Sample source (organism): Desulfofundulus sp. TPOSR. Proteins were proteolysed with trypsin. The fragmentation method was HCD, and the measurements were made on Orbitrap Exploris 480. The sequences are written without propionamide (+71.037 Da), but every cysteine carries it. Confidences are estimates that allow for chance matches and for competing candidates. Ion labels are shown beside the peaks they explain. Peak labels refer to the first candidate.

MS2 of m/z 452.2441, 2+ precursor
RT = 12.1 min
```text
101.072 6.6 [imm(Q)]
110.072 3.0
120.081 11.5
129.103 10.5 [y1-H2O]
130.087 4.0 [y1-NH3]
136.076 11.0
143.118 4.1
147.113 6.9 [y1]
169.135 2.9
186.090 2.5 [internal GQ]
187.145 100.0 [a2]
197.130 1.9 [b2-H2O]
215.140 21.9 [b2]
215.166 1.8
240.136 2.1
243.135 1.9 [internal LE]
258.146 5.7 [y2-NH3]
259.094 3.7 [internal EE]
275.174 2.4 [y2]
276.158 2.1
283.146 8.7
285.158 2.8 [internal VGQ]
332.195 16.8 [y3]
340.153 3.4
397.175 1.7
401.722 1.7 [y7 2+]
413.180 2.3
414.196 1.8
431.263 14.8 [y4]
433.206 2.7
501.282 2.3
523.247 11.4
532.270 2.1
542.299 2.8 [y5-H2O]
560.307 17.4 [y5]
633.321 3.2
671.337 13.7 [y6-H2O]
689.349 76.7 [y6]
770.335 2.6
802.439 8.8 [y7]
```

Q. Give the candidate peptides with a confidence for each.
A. TLEEVGQK - near certain

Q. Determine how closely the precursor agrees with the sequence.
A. The calculated m/z is 452.2427, so the error is +3.0 ppm.

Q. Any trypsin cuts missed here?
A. None were missed.

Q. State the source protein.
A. RNA polymerase sigma factor SigA (rpoD, A0A6N7INM8, Desulfofundulus thermobenzoicus), residues 323 to 330 (shared; other genes: 1).

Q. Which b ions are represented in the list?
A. b2.